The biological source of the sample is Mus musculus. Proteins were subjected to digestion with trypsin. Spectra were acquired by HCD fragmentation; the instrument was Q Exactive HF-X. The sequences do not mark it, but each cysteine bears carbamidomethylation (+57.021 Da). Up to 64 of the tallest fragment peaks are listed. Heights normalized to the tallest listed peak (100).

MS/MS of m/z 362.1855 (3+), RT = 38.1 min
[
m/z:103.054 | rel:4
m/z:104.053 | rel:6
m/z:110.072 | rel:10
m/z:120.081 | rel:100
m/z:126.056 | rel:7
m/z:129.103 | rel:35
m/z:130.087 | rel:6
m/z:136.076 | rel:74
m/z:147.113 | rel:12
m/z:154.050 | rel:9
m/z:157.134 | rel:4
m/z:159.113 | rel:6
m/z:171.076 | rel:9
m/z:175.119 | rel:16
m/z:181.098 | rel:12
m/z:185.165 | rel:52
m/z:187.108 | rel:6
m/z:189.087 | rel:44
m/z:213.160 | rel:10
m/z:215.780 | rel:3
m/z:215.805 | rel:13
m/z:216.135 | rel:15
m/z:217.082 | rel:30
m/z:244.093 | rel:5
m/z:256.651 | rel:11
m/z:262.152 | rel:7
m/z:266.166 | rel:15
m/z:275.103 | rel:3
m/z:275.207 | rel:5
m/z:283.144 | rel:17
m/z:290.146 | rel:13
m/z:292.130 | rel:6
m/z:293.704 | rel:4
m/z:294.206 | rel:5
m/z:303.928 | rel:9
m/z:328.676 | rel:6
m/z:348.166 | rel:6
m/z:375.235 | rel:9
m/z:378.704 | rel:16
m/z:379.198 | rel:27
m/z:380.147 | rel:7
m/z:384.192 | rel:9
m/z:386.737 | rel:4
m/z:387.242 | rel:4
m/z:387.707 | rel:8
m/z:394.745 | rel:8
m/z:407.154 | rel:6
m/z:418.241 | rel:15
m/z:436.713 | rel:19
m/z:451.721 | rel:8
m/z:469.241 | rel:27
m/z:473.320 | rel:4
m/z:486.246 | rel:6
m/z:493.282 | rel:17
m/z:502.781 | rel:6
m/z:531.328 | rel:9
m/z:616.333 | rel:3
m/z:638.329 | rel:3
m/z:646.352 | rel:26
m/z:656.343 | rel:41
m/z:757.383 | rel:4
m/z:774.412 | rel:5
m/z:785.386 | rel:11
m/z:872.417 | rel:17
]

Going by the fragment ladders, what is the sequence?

Converting the precursor at m/z 362.1855 (3+) to neutral mass gives 1083.535 Da.

Here is the y series, read from the C-terminus and starting from water plus a proton (19.018):
y1 175.119: +156.101 = R
y2 290.146: +115.027 = D
y3 418.241: +128.095 = K
y4 531.328: +113.087 = L/I
y5 646.352: +115.024 = D
y6 774.412: +128.060 = Q
Gap from the last y ion to MH+: 310.13 = possibly F + Y

Putting the steps together: [310.13]QDLKDR. This is not a full sequence. L stands for leucine or isoleucine, which have the same mass.

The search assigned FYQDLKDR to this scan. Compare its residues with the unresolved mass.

310.13 = FY (calculated 310.132)
Its calculated mass is 1083.535 Da, and the precursor gives 1083.535.

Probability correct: 0.99
Assigned peaks:
F immonium 120.081
Y immonium 136.076
y1 175.119
QD internal 244.093
y4++ 266.166
a2 283.144
y2 290.146
YQ internal 292.130
y6-H2O++ 378.704
y6-NH3++ 379.198
y6++ 387.707
YQD internal 407.154
y3 418.241
y7++ 469.241
y4 531.328
y5 646.352
y6-NH3 757.383
y6 774.412
Probable co-eluting peptide: LVSEYMSKK (3+, m/z 362.20): y1 147.113, b2 213.160, y2 275.207, y4 493.282, y5 656.343, y6 785.386, y7 872.417